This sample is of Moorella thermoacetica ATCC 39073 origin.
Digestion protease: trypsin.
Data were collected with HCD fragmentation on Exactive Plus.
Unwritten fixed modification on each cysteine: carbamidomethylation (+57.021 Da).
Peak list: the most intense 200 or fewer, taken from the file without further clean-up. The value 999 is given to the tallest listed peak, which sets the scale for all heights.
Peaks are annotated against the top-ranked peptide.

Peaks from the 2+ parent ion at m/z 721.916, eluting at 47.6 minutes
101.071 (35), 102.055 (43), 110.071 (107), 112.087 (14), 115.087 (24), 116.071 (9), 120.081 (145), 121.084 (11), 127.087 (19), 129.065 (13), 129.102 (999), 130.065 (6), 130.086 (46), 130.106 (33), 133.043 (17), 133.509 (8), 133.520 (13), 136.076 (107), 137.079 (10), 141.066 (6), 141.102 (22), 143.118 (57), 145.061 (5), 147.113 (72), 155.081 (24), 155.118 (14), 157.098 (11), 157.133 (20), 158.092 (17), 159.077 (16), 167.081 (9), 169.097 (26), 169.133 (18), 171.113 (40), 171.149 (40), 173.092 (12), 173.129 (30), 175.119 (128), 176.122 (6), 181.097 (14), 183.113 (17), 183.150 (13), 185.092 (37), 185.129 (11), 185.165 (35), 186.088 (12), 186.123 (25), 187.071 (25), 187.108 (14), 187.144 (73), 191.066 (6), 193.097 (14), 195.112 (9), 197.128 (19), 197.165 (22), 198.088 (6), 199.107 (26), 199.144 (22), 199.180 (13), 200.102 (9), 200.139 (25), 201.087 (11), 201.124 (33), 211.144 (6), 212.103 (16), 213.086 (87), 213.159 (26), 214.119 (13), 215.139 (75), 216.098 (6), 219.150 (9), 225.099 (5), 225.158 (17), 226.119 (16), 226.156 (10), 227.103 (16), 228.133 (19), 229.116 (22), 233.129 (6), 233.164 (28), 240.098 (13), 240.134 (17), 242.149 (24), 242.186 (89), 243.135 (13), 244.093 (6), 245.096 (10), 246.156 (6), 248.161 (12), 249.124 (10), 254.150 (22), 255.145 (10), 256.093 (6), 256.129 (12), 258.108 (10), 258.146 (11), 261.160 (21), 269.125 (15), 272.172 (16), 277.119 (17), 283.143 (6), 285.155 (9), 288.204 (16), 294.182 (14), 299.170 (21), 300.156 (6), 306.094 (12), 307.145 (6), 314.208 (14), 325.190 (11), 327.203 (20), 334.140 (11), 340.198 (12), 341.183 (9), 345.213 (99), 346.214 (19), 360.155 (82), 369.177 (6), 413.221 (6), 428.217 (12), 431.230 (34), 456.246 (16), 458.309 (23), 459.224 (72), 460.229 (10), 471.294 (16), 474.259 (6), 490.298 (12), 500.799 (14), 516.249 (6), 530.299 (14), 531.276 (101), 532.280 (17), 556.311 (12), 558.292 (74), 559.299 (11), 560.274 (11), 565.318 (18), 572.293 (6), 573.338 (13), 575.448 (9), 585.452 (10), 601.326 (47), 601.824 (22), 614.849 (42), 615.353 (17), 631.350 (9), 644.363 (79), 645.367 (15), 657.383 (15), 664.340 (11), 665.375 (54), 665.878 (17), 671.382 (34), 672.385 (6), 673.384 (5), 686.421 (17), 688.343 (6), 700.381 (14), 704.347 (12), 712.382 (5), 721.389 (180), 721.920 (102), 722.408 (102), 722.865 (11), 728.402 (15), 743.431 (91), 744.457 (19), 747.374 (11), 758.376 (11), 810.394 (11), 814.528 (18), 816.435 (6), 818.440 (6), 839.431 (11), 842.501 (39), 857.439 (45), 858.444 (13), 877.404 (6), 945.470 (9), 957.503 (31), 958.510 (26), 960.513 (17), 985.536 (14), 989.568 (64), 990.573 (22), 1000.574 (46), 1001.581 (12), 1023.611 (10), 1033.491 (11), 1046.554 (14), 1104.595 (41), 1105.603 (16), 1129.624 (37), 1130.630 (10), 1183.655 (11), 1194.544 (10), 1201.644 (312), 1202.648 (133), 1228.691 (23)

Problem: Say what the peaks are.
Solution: 147.113 y1, 248.161 y2, 345.213 y3, 474.259 y4, 531.276 y5, 644.363 y6, 743.431 y7, 842.501 y8, 989.568 y9, 1104.595 y10, 1201.644 y11, 665.375 y12^2+, 242.186 b2, 129.102 y1-H2O, 130.086 y1-NH3, 327.203 y3-H2O, 456.246 y4-H2O, 225.158 b2-NH3, 721.920 precursor^2+, 300.156 int. IGE, 341.183 int. KPD, 346.214 int. FVV, 360.155 int. PDF, 459.224 int. PDFV, 558.292 int. PDFVV, 102.055 E immonium, 120.081 F immonium, 121.084 F immonium isotope, 130.106 y1-H2O isotope, 460.229 int. PDFV isotope, 532.280 y5 isotope, 559.299 int. PDFVV isotope, 645.367 y6 isotope, 665.878 y12^2+ isotope, 990.573 y9 isotope, 1105.603 y10 isotope, 1202.648 y11 isotope

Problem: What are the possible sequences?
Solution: IKPDFVVIGEPTK, probability 0.99

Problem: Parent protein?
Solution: Peptidase dimerization (Moth_1646, Q2RHZ1), residues 163 to 175; it is shared, with other genes numbering 1.

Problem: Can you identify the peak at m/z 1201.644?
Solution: The m/z 1201.644 peak is y11, meaning the last 11 residues (PDFVVIGEPTK), charge 1+.

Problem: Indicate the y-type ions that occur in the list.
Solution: y1, y2, y3, y4, y5, y6, y7, y8, y9, y10, y11 and y12.

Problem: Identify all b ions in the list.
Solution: b2.